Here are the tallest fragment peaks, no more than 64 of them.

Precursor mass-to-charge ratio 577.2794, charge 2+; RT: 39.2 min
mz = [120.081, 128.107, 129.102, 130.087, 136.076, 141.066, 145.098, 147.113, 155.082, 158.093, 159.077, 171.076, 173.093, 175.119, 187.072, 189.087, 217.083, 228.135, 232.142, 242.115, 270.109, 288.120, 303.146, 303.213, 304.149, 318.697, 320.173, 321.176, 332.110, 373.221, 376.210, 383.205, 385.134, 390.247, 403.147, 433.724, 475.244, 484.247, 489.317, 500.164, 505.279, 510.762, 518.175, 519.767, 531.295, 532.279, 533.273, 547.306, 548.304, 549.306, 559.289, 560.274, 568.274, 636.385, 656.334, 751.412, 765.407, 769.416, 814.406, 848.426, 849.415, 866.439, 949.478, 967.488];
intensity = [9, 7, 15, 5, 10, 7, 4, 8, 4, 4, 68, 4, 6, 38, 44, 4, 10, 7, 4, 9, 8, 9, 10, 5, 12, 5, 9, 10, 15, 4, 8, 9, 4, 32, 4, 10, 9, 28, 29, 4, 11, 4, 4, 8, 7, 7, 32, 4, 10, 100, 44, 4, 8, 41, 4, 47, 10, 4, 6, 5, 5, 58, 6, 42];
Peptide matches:
* DATDDFVSKR [99%]
Modified residues: none
Chemical formula: C48H76N14O19
Theoretical neutral mass: 1152.5411 Da
Mass error: +2.7 ppm
Explained intensity: 62%
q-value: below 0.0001
Protein: GB1/RHD3-type G domain-containing protein (101742225, A0A8R1WMJ9)
Protein positions: 542-551
Species: Bombyx mori
Residues whose order the peaks leave open: none
Peak assignments:
m/z 120.081: imm F
m/z 145.098: internal-AT-CO
m/z 155.082: internal-AT-H2O
m/z 158.093: y1-NH3
m/z 159.077: a2
m/z 173.093: internal-AT
m/z 175.119: y1
m/z 187.072: b2
m/z 189.087: internal-TD-CO
m/z 217.083: internal-TD
m/z 270.109: b3-H2O
m/z 288.120: b3
m/z 303.213: y2
m/z 318.697: y5++
m/z 332.110: internal-TDD
m/z 373.221: y3-NH3
m/z 376.210: y6++
m/z 385.134: b4-H2O
m/z 390.247: y3
m/z 403.147: b4
m/z 433.724: y7++
m/z 475.244: y8-H2O++
m/z 484.247: y8++
m/z 489.317: y4
m/z 500.164: b5-H2O
m/z 510.762: y9-H2O++
m/z 518.175: b5
m/z 519.767: y9++
m/z 568.274: prec-H2O++
m/z 636.385: y5
m/z 751.412: y6
m/z 848.426: y7-H2O
m/z 849.415: y7-NH3
m/z 866.439: y7
m/z 949.478: y8-H2O
m/z 967.488: y8

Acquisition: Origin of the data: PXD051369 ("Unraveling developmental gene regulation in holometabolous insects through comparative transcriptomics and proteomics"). Source species: Bombyx mori. Cryo-milled whole animals lysed in LDS/DTT, short NuPAGE gel run, in-gel trypsin digestion, C18 StageTips; 50 cm C18 nanoLC, Orbitrap Exploris 480, positive mode, top-20 DDA; MaxQuant LFQ. The sample: material: whole animal; time: pupa, day 3 post-pupation; stage: pupa. Cleaved with trypsin. These are HCD spectra acquired on Orbitrap Exploris 480.